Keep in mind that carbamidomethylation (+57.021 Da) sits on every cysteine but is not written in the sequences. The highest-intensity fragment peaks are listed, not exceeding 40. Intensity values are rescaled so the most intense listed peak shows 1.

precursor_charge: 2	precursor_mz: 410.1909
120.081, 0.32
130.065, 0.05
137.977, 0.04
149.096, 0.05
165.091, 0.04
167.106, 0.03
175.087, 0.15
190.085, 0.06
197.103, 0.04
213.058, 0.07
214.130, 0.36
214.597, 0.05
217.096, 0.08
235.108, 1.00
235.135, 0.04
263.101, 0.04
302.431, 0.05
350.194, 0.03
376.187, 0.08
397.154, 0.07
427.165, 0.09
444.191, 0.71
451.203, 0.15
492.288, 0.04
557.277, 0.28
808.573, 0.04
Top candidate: none found

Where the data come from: This sample is of Homo sapiens origin. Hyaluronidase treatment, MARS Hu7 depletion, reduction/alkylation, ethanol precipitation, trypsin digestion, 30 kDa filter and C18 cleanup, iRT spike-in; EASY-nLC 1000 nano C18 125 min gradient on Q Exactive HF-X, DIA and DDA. Experimental condition: material: synovial fluid; clinical group: knee osteoarthritis. enzyme=trypsin. Instrument = Q Exactive HF-X; fragmentation = HCD.